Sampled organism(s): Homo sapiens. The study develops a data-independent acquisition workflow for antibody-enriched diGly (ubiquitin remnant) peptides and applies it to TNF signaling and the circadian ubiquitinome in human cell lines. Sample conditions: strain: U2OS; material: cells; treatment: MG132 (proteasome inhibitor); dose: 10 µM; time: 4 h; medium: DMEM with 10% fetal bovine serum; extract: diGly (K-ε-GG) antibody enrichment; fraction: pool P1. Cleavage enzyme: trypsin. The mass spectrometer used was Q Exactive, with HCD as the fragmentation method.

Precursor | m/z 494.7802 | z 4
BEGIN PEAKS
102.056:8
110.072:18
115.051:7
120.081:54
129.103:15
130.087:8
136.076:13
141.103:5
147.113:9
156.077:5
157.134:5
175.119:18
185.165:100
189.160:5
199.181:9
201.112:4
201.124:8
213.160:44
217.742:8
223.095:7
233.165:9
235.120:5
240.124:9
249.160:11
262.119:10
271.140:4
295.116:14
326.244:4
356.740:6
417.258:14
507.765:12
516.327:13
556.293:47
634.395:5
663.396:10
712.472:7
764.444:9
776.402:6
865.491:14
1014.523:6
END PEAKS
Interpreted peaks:
185.165  a2
120.081  F immonium
213.160  b2
175.119  y1
417.258  y2
865.491  y6
516.327  y3
663.396  y4
764.444  y5
115.051  internal GG
776.402  y13 2+
326.244  b3
Best hit: LVLVGDGGTGK[+114.0429]TTFVK[+114.0429]R
ID confidence: 80%
Other candidates: anything else (prob. 20%)